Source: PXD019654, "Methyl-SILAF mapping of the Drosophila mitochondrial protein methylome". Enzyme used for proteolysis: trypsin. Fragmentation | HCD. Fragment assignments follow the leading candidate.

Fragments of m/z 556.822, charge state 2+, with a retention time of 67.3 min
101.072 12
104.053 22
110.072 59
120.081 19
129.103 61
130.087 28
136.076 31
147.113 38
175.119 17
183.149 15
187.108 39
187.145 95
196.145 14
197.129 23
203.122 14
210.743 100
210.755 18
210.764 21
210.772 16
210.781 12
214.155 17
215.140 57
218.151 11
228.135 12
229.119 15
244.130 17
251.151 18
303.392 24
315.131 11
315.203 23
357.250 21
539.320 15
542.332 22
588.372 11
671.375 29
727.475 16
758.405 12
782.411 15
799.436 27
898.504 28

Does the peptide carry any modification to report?
No reportable modification.

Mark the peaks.
y1 +K at 147.113 | y3 +PI at 357.250 | y6 +GGA at 542.332 | y7 +E at 671.375 | y8 +Q at 799.436 | y9 +V at 898.504 | b2 +TL at 215.140 | y1-H2O at 129.103 | y1-NH3 at 130.087 | y8-NH3 at 782.411 | b2-H2O at 197.129 | a2 at 187.145 | QEG internal at 315.131 | Q immonium at 101.072

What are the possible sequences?
TLVQEGGAPIK
Probability correct: 99%
Also possible: none

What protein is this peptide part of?
Succinyl-CoA:3-ketoacid-coenzyme A transferase, mitochondrial (Scot, Q9W058), residues 157 to 167; the same sequence is also encoded elsewhere (other genes: 1).

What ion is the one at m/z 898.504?
For m/z 898.504, the assignment is y9: the last 9 residues (VQEGGAPIK), charge 1+.